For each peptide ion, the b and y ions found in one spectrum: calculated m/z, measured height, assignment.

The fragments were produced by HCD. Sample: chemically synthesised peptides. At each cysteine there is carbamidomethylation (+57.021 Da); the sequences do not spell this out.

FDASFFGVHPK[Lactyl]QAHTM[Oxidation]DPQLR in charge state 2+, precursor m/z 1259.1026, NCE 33
175.119 6.8 [y1]
263.103 3.1 [b2]
334.140 2.0 [b3]
513.314 100.0 [y4]
628.341 2.1 [y5]
755.378 2.8 [y12^2+]
823.907 2.2 [y13^2+]
1008.457 14.6 [b9]
1084.520 3.2 [y9]
1305.626 2.2 [b11]
1509.748 7.2 [y12]

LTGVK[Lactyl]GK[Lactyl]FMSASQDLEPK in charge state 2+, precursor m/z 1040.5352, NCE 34
147.113 23.0 [y1]
215.139 31.8 [b2]
244.166 100.0 [y2]
272.160 12.8 [b3]
371.229 24.8 [b4]
486.292 9.2 [y4]
571.345 18.7 [b5]
601.319 20.1 [y5]
816.410 14.7 [y7]
828.483 10.9 [b7]
887.447 23.4 [y8]
967.482 11.9 [b17^2+]
974.479 47.0 [y9]
1105.519 42.1 [y10]
1252.588 59.1 [y11]
1452.704 24.5 [y12]
1509.725 81.6 [y13]
1709.841 20.1 [y14]

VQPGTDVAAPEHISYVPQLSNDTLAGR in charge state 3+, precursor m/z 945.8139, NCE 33
175.119 53.5 [y1]
228.134 35.3 [b2]
232.140 100.0 [y2]
303.178 94.9 [y3]
325.187 6.9 [b3]
416.262 51.9 [y4]
483.256 6.9 [b5]
632.336 9.1 [y6]
697.352 13.7 [b7]
746.379 14.8 [y7]
1227.617 4.9 [y23^2+]

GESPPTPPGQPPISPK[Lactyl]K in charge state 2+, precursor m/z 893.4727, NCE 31
147.113 15.0 [y1]
187.071 7.7 [b2]
274.103 5.1 [b3]
347.229 6.3 [y2]
371.156 1.6 [b4]
444.282 22.0 [y3]
531.314 20.3 [y4]
560.822 1.0 [y10^2+]
569.257 17.1 [b6]
609.348 24.9 [y11^2+]
659.872 4.4 [y12^2+]
666.309 2.9 [b7]
741.451 3.2 [y6]
756.925 100.0 [y14^2+]
763.362 0.4 [b8]
800.441 6.2 [y15^2+]
820.384 2.7 [b9]
838.503 52.2 [y7]
948.442 7.9 [b10]
966.562 3.9 [y8]
1023.583 6.8 [y9]
1120.636 6.2 [y10]
1217.689 51.4 [y11]
1255.632 1.4 [b13]
1318.737 3.0 [y12]
1342.664 0.9 [b14]
1415.789 12.1 [y13]
1439.717 1.9 [b15]
1512.842 0.7 [y14]
1639.833 0.6 [b16]

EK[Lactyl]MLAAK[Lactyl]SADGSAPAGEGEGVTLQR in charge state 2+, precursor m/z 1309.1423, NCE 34
175.119 20.1 [y1]
303.178 7.8 [y2]
330.166 37.2 [b2]
416.262 4.4 [y3]
461.206 29.0 [b3]
517.309 18.4 [y4]
574.291 6.6 [b4]
616.378 3.5 [y5]
645.328 13.1 [b5]
673.399 21.8 [y6]
716.365 9.0 [b6]
859.463 27.6 [y8]
916.481 6.2 [b7]
1045.527 17.6 [y10]
1116.564 7.9 [y11]
1213.617 100.0 [y12]
1284.654 27.9 [y13]
1371.686 12.4 [y14]
1428.708 44.6 [y15]
1543.735 17.5 [y16]
1614.772 13.0 [y17]
1701.804 33.0 [y18]
1901.920 8.9 [y19]
1972.957 11.4 [y20]

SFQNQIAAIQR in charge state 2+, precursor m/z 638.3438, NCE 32
175.119 46.6 [y1]
235.108 39.4 [b2]
303.178 38.4 [y2]
363.166 15.7 [b3]
416.262 34.2 [y3]
477.209 9.6 [b4]
487.299 54.0 [y4]
521.294 5.1 [y9^2+]
558.336 100.0 [y5]
605.268 11.1 [b5]
671.420 64.7 [y6]
718.352 1.2 [b6]
799.478 29.4 [y7]
860.426 8.5 [b8]
913.521 78.8 [y8]
973.510 7.9 [b9]
1041.580 17.5 [y9]

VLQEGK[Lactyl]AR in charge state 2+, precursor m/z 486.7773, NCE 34
175.119 20.4 [y1]
213.160 15.6 [b2]
246.156 15.2 [y2]
252.150 3.6 [y4^2+]
341.218 3.0 [b3]
364.203 1.0 [b6^2+]
380.701 1.6 [y6^2+]
446.272 4.3 [y3]
503.294 50.4 [y4]
632.336 60.1 [y5]
727.398 1.4 [b6]
760.395 100.0 [y6]
873.479 13.3 [y7]

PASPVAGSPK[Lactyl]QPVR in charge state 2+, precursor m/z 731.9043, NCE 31
169.097 61.7 [b2]
175.119 19.4 [y1]
256.129 96.7 [b3]
274.187 0.8 [y2]
353.182 6.6 [b4]
371.240 28.9 [y3]
452.250 11.1 [b5]
482.759 0.9 [b10^2+]
499.299 4.1 [y4]
506.283 4.9 [y9^2+]
523.287 11.8 [b6]
555.817 1.7 [y10^2+]
580.309 6.1 [b7]
604.343 40.0 [y11^2+]
647.859 13.5 [y12^2+]
667.341 3.2 [b8]
699.415 3.0 [y5]
796.468 62.5 [y6]
883.500 27.6 [y7]
940.521 80.3 [y8]
964.510 0.5 [b10]
1011.558 100.0 [y9]
1092.568 2.0 [b11]
1110.627 15.4 [y10]
1207.679 63.8 [y11]
1294.711 16.2 [y12]
1365.749 7.3 [y13]